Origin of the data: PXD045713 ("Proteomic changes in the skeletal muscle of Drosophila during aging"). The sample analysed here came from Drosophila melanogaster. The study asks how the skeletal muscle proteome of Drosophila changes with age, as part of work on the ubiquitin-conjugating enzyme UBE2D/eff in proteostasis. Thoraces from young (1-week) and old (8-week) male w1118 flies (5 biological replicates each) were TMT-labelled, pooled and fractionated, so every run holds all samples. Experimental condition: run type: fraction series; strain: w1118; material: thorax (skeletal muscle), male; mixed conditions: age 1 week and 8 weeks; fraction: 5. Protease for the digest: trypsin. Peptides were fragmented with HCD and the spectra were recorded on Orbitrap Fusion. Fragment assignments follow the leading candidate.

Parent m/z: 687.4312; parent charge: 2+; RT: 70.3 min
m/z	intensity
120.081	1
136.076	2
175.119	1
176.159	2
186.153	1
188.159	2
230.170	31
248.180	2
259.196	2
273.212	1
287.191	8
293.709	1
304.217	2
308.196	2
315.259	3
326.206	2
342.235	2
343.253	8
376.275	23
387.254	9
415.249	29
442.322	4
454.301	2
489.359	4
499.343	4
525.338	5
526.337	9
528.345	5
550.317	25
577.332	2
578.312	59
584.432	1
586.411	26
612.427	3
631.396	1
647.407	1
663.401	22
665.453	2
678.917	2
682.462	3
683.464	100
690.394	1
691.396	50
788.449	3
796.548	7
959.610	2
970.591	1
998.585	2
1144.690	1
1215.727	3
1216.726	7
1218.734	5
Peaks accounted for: y1 (376.28) | y2 (489.36) | y3 (586.41) | y4 (683.46) | y4++ (342.24) | y5 (796.55) | y6 (959.61) | b1 (287.19) | b2 (415.25) | b3 (578.31) | b4 (691.40) | b5 (788.45) | b7 (998.59) | y4-H2O (665.45) | a1 (259.20) | a2 (387.25) | a3 (550.32) | a4 (663.40) | a7 (970.59) | parent-NH3++ (678.92) | int. LPP (308.20) | imm(Y) (136.08) | cleaved tag (230.17)
Best match: [TMT6plex]-GQYLPPIK[TMT6plex]
Match probability: 99%
Lower-ranked matches: n/a
Elemental formula: C60[13C]8H110N12[15N]2O15
Calculated mass: 1372.8484 Da
Precursor error: -0.4 ppm
Backbone bonds with an ion: 7 of 7
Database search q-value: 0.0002
Measured neutral mass: 1372.848 Da
Order not fixed by the main ion series: none